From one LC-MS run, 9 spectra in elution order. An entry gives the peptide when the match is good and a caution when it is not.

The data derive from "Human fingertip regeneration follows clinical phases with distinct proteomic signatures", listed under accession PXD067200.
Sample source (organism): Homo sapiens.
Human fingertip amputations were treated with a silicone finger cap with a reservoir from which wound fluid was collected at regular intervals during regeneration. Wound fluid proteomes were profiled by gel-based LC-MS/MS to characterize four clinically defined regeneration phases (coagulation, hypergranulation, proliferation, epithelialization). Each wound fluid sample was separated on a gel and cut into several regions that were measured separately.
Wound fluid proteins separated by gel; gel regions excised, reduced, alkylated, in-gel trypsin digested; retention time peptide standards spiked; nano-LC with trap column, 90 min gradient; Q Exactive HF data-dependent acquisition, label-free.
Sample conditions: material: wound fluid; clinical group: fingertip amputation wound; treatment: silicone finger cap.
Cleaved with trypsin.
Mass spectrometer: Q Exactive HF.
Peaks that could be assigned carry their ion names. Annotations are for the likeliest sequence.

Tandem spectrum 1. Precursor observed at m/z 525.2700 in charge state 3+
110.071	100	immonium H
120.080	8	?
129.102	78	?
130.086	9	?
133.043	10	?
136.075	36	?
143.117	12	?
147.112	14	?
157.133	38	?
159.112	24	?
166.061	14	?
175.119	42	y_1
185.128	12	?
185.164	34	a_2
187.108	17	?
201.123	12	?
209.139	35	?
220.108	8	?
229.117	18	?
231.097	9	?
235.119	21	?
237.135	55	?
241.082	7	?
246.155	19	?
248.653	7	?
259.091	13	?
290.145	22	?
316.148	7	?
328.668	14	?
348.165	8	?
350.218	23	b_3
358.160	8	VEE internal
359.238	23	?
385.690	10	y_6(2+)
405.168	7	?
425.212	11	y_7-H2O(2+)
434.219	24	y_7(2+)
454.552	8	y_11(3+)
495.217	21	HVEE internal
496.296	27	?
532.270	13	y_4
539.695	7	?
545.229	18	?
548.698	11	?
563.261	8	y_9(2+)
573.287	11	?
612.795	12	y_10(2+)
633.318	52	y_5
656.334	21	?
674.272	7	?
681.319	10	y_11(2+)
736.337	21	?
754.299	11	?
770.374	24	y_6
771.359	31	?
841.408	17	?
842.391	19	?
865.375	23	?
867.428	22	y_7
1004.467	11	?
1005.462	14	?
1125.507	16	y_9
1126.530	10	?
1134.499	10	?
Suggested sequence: LVHVEEPHTET[Formyl]VR
Certainty: 0.85
Close rivals: none found

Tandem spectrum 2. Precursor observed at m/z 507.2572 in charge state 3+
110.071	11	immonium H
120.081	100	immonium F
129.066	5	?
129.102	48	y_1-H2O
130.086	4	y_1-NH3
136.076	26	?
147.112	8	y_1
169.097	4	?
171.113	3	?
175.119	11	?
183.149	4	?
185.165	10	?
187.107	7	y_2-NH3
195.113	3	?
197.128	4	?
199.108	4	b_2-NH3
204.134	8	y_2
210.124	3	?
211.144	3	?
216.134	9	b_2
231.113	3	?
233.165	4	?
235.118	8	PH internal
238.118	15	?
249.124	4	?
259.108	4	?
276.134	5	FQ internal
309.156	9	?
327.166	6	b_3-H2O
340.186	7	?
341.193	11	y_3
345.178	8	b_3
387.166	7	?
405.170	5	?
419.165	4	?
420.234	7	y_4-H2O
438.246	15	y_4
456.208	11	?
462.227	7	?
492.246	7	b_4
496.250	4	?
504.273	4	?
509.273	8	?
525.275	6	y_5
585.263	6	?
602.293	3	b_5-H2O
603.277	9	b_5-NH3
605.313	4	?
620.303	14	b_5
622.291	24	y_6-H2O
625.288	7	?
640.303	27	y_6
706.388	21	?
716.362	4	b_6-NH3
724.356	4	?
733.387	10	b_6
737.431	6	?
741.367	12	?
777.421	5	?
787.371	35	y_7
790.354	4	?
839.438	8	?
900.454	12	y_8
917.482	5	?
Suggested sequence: SKEFQLFS[Formyl]SPHGK
Certainty: 0.85
Close rivals: none found

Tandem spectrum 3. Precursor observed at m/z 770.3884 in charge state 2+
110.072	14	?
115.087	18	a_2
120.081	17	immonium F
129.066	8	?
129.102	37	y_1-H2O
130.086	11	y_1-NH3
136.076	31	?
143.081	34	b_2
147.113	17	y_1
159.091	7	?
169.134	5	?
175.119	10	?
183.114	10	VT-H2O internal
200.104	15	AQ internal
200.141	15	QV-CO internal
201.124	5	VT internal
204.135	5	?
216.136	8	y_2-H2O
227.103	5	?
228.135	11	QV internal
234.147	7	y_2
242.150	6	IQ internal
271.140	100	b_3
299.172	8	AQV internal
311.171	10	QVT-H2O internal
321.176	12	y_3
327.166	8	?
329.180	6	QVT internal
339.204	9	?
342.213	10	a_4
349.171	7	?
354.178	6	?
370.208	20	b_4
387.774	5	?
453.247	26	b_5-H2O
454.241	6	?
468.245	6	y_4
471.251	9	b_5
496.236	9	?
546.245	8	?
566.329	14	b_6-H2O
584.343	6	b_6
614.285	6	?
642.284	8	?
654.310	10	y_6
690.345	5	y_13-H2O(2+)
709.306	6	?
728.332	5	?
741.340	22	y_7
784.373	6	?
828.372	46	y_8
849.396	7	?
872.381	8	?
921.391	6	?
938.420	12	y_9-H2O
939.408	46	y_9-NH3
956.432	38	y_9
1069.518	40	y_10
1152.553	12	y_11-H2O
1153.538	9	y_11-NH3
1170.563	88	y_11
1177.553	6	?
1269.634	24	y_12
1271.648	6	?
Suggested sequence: AAQVTIQSSGT[Formyl]FSSK
Certainty: 0.65
Close rivals: AAQVTIQSSGTFS[Formyl]SK, probability 0.15

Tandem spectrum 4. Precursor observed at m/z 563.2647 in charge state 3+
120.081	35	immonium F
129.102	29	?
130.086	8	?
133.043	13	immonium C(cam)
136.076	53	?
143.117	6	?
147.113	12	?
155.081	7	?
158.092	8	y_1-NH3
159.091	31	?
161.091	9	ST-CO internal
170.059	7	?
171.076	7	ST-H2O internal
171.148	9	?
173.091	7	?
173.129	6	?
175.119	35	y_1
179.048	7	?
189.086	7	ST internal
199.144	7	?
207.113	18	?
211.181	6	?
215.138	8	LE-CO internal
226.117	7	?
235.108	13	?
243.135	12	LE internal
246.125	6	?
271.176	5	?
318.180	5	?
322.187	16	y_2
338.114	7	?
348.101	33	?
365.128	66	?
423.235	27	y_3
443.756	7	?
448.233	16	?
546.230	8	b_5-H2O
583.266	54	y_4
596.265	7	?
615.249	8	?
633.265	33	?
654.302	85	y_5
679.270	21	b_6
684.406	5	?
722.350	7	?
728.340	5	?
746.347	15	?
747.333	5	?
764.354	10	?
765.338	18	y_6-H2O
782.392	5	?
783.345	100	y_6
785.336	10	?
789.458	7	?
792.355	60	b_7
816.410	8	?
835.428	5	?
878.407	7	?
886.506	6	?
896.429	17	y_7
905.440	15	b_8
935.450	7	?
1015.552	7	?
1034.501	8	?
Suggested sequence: KC[Carbamidomethyl]STSS[Formyl]LLEAC[Carbamidomethyl]TFR
Certainty: 0.50
Close rivals: KC[Carbamidomethyl]S[Formyl]TSSLLEAC[Carbamidomethyl]TFR, probability 0.15; KC[Carbamidomethyl]STS[Formyl]SLLEAC[Carbamidomethyl]TFR, probability 0.15; KC[Carbamidomethyl]ST[Formyl]SSLLEAC[Carbamidomethyl]TFR, probability 0.10

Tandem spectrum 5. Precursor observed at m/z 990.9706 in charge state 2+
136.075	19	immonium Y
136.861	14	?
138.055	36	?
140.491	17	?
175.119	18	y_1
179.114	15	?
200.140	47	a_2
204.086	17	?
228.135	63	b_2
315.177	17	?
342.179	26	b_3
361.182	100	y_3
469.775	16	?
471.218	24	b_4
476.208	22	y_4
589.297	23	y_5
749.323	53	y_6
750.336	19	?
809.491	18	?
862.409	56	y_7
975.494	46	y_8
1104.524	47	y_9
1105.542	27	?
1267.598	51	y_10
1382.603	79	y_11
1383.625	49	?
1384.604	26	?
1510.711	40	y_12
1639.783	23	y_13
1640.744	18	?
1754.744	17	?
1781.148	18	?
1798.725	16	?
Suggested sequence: NLNEKDYELLC[Carbamidomethyl]LDGT[Formyl]R
Certainty: 0.90
Close rivals: none found

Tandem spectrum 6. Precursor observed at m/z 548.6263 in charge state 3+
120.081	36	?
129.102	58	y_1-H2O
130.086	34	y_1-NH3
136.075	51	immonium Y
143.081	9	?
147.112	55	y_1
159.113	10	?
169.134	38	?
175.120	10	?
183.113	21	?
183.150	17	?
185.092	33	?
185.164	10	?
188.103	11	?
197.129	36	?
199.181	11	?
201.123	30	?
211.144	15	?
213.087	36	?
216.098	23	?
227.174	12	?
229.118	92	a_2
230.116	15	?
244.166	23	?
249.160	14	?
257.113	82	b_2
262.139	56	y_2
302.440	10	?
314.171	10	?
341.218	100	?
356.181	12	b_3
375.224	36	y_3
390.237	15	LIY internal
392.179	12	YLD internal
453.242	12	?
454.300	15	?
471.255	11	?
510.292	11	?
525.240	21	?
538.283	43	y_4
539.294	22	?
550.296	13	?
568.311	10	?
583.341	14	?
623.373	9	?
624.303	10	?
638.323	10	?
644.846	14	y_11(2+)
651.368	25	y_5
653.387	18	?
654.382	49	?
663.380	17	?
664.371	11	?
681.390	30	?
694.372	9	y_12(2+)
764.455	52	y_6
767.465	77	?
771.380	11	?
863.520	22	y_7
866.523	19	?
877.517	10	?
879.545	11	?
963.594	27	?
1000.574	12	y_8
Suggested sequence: [Delta:H(2)C(2)]-TEVSSNHVLIYLDK
Certainty: 0.85
Close rivals: none found

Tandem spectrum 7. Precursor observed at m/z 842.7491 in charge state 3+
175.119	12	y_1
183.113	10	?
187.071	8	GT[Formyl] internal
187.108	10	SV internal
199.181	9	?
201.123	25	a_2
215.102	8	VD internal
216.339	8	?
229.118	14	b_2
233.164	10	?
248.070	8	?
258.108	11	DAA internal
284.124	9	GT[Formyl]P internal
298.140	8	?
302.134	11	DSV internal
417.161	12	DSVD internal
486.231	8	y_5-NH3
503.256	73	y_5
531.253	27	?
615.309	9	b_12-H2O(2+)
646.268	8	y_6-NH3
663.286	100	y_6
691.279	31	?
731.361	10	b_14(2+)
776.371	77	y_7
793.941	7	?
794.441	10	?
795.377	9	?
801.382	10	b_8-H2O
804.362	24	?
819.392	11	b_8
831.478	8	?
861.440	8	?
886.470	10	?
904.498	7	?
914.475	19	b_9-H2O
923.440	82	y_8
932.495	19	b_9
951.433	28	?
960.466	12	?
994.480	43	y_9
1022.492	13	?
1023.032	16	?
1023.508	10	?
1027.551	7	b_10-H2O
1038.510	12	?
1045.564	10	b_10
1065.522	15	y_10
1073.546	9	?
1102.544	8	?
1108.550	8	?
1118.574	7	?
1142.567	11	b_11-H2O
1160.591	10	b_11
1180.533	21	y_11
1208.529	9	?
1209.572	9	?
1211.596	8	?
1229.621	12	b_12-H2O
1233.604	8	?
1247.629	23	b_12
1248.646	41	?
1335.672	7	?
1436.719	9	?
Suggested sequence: EVGT[Formyl]PHGIILDSVDAAFIC[Carbamidomethyl]PGSSR
Certainty: 0.80
Close rivals: none found

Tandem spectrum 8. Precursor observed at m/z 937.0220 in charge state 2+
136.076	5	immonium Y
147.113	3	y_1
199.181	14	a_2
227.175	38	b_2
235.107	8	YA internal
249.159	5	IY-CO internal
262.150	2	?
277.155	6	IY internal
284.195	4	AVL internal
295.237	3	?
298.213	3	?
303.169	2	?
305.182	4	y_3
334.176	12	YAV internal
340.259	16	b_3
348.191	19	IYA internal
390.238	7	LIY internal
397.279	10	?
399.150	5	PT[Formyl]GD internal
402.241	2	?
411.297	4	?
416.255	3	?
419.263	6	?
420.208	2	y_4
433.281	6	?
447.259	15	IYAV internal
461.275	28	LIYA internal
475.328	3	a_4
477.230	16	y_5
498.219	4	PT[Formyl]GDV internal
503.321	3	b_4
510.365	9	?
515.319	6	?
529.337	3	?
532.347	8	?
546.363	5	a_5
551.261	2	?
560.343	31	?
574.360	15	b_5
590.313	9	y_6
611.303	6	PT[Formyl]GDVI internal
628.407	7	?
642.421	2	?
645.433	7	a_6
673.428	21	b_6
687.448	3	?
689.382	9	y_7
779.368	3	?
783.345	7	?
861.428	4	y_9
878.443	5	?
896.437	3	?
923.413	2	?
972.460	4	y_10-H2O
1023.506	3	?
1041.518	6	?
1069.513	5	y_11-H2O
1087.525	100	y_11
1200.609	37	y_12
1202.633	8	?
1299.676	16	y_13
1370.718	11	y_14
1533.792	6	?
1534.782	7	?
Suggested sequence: LLIYAVLPT[Formyl]GDVIGDSAK
Certainty: 0.90
Close rivals: none found

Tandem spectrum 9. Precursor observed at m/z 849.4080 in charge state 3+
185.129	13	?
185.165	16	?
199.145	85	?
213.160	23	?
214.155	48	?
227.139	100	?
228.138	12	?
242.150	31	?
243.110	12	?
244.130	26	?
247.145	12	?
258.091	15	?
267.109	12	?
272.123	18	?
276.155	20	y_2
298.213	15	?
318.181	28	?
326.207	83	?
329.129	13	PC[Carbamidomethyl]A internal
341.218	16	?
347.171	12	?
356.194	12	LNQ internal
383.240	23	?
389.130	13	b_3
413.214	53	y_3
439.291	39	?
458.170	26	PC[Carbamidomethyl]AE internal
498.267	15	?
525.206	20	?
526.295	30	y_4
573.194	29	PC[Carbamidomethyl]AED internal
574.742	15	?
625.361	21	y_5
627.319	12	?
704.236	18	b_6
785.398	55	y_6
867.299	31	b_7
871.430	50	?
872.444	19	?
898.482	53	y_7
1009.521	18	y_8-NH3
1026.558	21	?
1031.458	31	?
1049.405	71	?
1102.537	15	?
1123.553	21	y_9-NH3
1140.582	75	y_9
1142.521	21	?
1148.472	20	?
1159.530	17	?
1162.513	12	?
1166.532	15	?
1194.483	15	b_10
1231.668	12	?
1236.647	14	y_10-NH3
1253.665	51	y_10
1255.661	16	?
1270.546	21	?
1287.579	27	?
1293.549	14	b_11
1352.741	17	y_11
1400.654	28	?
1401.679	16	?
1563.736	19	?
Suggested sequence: MPC[Carbamidomethyl]AEDYLS[Formyl]VVLNQLC[Carbamidomethyl]VLHEK
Certainty: 0.80
Close rivals: none found